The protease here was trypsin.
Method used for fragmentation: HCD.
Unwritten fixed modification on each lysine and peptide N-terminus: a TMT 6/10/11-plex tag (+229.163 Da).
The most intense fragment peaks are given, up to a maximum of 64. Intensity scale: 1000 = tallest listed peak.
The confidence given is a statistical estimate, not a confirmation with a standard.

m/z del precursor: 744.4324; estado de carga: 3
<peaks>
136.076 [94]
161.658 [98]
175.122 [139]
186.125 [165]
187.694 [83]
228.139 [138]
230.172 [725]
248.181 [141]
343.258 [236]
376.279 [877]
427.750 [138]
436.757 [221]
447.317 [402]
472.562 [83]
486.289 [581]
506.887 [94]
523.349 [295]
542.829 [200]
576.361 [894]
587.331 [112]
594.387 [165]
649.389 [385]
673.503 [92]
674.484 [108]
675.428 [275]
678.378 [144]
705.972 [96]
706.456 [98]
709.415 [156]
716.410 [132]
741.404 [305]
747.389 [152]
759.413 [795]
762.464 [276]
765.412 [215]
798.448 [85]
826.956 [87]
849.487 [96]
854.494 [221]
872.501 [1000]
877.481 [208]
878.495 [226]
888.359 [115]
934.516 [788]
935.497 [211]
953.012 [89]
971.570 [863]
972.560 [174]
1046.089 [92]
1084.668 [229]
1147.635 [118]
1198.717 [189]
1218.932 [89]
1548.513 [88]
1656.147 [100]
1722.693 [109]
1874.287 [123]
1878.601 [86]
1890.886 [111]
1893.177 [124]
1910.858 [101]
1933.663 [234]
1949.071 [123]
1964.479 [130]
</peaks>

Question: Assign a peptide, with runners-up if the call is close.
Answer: IEDATLVLNVGDSVEAK, 0.99

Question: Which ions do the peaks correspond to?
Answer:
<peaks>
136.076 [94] [none]
161.658 [98] [none]
175.122 [139] [none]
186.125 [165] [none]
187.694 [83] [none]
228.139 [138] [none]
230.172 [725] [intact tag]
248.181 [141] [none]
343.258 [236] [b1]
376.279 [877] [y1]
427.750 [138] [none]
436.757 [221] [none]
447.317 [402] [y2]
472.562 [83] [none]
486.289 [581] [none]
506.887 [94] [none]
523.349 [295] [none]
542.829 [200] [none]
576.361 [894] [y3]
587.331 [112] [b3]
594.387 [165] [none]
649.389 [385] [none]
673.503 [92] [none]
674.484 [108] [none]
675.428 [275] [y4]
678.378 [144] [none]
705.972 [96] [none]
706.456 [98] [none]
709.415 [156] [none]
716.410 [132] [none]
741.404 [305] [b5-H2O]
747.389 [152] [none]
759.413 [795] [b5]
762.464 [276] [y5]
765.412 [215] [none]
798.448 [85] [none]
826.956 [87] [none]
849.487 [96] [none]
854.494 [221] [b6-H2O]
872.501 [1000] [b6]
877.481 [208] [none]
878.495 [226] [none]
888.359 [115] [none]
934.516 [788] [y7]
935.497 [211] [none]
953.012 [89] [none]
971.570 [863] [b7]
972.560 [174] [none]
1046.089 [92] [none]
1084.668 [229] [none]
1147.635 [118] [y9]
1198.717 [189] [none]
1218.932 [89] [none]
1548.513 [88] [none]
1656.147 [100] [none]
1722.693 [109] [none]
1874.287 [123] [none]
1878.601 [86] [none]
1890.886 [111] [none]
1893.177 [124] [none]
1910.858 [101] [none]
1933.663 [234] [none]
1949.071 [123] [none]
1964.479 [130] [none]
</peaks>

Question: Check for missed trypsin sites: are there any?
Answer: No site was missed.

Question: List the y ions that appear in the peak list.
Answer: y1, y2, y3, y4, y5, y7 and y9.

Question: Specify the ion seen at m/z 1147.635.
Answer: The ion y9 gives the peak at m/z 1147.635; it corresponds to the last 9 residues (NVGDSVEAK), charge 1+.

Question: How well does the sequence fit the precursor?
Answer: The m/z should be 744.4227 in theory, so the error is +13.1 ppm.